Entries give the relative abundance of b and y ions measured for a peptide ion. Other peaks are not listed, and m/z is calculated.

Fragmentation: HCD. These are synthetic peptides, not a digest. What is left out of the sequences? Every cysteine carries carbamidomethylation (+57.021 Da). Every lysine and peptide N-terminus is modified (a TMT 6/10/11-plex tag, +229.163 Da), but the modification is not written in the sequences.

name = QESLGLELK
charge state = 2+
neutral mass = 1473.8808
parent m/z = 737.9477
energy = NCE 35
#mz Int. Ion
358.229 8901 b1
376.276 10000 y1
487.271 8901 b2
489.360 8301 y2
559.337 200 y8^2
574.303 7100 b3
618.402 4600 y3
687.387 4600 b4
731.486 2200 y4
744.409 5498 b5
788.508 6499 y5
857.493 3301 b6
901.592 2100 y6
986.536 5298 b7
988.624 3201 y7
1099.620 2000 b8
1117.667 2700 y8
$$$$

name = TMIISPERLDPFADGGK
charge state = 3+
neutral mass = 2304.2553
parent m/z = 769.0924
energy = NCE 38
#mz Int. Ion
331.218 4399 b1
376.276 2600 y1
433.297 1100 y2
462.258 6099 b2
490.319 8999 y3
575.342 6602 b3
579.331 1899 b8^2
605.346 2600 y4
635.873 400 b9^2
652.862 500 y10^2
676.383 2800 y5
688.427 4399 b4
693.387 9600 b10^2
765.909 300 y12^2
775.459 4299 b5
809.425 500 y13^2
815.447 300 b12^2
823.451 1300 y6
865.967 500 y14^2
908.479 800 b14^2
920.504 10000 y7
922.509 1200 y15^2
988.030 400 y16^2
1001.554 1000 b7
1035.531 600 y8
1148.615 300 y9
1157.655 1200 b8
1385.766 700 b10
1617.843 200 y13
$$$$

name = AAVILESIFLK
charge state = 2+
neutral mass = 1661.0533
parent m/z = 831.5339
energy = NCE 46
#mz Int. Ion
301.207 5601 b1
372.244 10000 b2
376.276 2800 y1
471.313 8599 b3
489.360 1400 y2
584.397 4600 b4
636.428 1300 y3
697.481 1801 b5
749.512 300 y4
826.524 1500 b6
836.544 400 y5
913.556 800 b7
965.587 200 y6
1078.671 200 y7
$$$$